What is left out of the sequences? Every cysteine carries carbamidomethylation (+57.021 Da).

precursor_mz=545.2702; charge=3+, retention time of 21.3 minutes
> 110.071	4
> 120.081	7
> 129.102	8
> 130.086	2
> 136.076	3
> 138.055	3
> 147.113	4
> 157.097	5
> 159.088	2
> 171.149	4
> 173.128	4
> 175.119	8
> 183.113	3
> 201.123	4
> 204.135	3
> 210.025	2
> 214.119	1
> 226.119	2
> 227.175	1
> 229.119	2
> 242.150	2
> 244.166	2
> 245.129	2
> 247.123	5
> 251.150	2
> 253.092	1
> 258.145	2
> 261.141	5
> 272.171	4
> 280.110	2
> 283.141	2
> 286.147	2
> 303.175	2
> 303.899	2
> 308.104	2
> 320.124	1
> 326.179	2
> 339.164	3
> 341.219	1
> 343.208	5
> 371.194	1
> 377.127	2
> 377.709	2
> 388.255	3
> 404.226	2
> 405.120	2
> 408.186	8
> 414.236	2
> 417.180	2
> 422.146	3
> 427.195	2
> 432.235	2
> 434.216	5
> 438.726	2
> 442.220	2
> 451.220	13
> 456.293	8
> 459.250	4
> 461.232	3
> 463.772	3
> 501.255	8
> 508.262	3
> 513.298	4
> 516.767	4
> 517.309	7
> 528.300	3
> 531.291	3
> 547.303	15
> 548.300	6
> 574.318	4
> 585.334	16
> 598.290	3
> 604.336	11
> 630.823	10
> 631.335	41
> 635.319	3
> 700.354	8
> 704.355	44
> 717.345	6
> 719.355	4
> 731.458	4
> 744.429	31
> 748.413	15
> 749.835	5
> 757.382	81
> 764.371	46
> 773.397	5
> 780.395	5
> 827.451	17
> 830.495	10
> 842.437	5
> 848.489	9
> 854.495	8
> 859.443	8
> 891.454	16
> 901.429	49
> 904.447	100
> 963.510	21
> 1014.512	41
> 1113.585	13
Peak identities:
* 110.071 = H immonium
* 120.081 = F immonium
* 175.119 = y1
* 214.119 = b2
* 404.226 = y3
* 422.146 = internal-NCF
* 442.220 = y7-H2O++
* 451.220 = y7++
* 517.309 = y4
* 604.336 = y5
* 630.823 = y10++
* 764.371 = y6
* 901.429 = y7
* 1014.512 = y8
* 1113.585 = y9
ID: VNCFVLHCSLQTR (near certain, 98%)
Theoretical neutral mass: 1632.7865 Da; Mass error: +1.4 ppm; Matched intensity: 25%; Backbone bonds with an ion: 10 of 12; Neutral mass: 1632.789 Da; Order not fixed by the main ion series: V1-N2, Q11-T12

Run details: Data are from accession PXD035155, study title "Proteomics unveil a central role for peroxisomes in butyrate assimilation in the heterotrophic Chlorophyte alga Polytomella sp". The sample derives from Polytomella sp. SAG 198.80. Recorded for this sample: strain: SAG 198.80; material: cells; medium: HAP medium with acetate (1 gC/L); time: exponential growth phase. The proteins were cleaved with trypsin. The measurements were made on Q Exactive HF.